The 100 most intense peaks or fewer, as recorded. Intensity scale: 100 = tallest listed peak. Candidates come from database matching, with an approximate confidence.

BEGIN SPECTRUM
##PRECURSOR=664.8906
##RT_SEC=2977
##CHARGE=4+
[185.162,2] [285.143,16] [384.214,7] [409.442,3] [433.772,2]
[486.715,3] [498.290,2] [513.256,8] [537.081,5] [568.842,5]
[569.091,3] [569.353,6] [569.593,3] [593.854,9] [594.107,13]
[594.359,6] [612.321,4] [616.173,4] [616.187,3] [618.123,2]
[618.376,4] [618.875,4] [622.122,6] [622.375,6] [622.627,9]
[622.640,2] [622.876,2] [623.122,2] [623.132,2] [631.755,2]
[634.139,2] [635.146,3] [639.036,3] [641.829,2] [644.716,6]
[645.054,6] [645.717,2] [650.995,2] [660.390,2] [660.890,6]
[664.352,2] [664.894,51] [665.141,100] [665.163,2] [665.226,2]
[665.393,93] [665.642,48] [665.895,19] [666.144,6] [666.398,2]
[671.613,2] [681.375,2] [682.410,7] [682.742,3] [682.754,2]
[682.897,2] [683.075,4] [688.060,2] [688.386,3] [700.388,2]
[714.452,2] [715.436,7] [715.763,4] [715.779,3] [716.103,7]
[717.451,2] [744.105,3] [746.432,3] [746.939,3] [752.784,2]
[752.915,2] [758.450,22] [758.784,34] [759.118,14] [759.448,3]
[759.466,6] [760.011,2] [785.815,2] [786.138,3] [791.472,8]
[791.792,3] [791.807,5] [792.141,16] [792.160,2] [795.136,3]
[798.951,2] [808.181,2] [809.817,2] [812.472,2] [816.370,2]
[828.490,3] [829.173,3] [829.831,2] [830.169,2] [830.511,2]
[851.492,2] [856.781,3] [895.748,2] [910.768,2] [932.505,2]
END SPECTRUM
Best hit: (+42.01)-ELVEVLKRGVQQVTGHGGLRGLLR
Match probability: 90%
Elemental formula: C116H202N38O33; Precursor error: +1.4 ppm; Backbone bonds with an ion: 10 of 23; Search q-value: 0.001; Protein: NADH dehydrogenase [ubiquinone] 1 alpha subcomplex subunit 12 (Ndufa12, Q7TMF3); Protein's organism: Mus musculus; Order taken from the database: K7-V10, T14-R24
Ion assignments:
568.842  y(11) 2+
618.376  y(12) 2+
682.410  y(13) 2+
746.432  y(14) 2+
644.716  y(18) 3+
715.436  y(20) 3+
758.450  y(21) 3+
569.091  y(21) 4+
791.472  y(22) 3+
593.854  y(22) 4+
829.173  y(23) 3+
285.143  b(2)
384.214  b(3)
513.256  b(4)
612.321  b(5)
660.390  precursor-H2O 4+
664.894  precursor 4+
594.107  y(22) 4+ isotope
594.359  y(22) 4+ 2nd isotope
618.875  y(12) 2+ isotope
645.054  y(18) 3+ isotope
665.141  precursor 4+ isotope
665.393  precursor 4+ 2nd isotope
665.642  precursor 4+ 3rd isotope
715.763  y(20) 3+ isotope
716.103  y(20) 3+ 2nd isotope
746.939  y(14) 2+ isotope
758.784  y(21) 3+ isotope
759.118  y(21) 3+ 2nd isotope
759.448  y(21) 3+ 3rd isotope
791.807  y(22) 3+ isotope

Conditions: The sample was taken from Mus musculus. Proteolytic digestion was not part of the sample preparation. Spectrometer: timsTOF HT.